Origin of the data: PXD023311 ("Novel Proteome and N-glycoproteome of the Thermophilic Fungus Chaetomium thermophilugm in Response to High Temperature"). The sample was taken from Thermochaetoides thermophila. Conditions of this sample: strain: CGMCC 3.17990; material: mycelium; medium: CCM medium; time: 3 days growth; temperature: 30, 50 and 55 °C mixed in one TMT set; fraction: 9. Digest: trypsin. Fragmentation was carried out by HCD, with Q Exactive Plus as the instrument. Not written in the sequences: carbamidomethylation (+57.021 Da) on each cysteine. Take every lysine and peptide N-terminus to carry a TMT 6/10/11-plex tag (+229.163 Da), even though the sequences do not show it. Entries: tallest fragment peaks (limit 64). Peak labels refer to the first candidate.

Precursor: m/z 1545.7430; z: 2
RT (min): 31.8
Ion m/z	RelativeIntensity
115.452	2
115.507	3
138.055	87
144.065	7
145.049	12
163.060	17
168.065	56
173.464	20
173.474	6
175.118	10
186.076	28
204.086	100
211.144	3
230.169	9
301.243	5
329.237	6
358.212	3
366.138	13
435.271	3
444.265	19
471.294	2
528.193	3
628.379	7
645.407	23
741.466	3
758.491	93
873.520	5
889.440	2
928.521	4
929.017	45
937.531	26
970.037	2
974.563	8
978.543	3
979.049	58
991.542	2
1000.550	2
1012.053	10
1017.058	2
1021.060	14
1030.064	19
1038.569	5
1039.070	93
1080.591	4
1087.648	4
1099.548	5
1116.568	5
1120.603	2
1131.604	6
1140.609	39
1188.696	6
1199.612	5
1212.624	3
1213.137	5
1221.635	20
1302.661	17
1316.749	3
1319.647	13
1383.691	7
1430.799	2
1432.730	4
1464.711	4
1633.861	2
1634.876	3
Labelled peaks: {"y1": 175.118, "y3": 435.271, "y5": 645.407, "y6": 758.491, "y7": 873.520, "y8": 974.563, "y9": 1087.648, "y10": 1188.696, "y11": 1316.749, "y12": 1430.799, "b1": 329.237, "b2": 444.265, "b8": 1116.568, "y5-NH3": 628.379, "y6-NH3": 741.466, "b8-NH3": 1099.548, "b9-NH3": 1212.624, "a1": 301.243, "ox HexNAc fragment": 138.055, "ox HexNAc fragment": 144.065, "ox HexNAc-2H2O": 168.065, "ox HexNAc-H2O": 186.076, "ox HexNAc": 204.086, "ox HexHexNAc": 366.138, "ox Hex2HexNAc": 528.193, "Y0^2": 937.531, "Y1^2": 1039.070, "Y2^2": 1140.609, "Y3^2": 1221.635, "Y4^2": 1302.661, "Y5^2": 1383.691, "int IP": 211.144, "int PLF": 358.212, "int IPLF": 471.294, "cleaved tag": 230.169}
Match: VDN[+1216.4229]QTLTDIPLFLR
Match confidence: probable, 90%
PTMs: an N-glycan of composition HexNAc2Hex5 on N3; Chemical formula: C128[13C]4H217N22[15N]O60; Precursor mass error: -0.8 ppm; Source protein: Probable alpha/beta-glucosidase agdC (CTHT_0050770, G0SD45); Residues: 795-808; Species: Chaetomium thermophilum; Neutral mass: 3089.471 Da; Order not fixed by the main ion series: P10-L11, F12-L13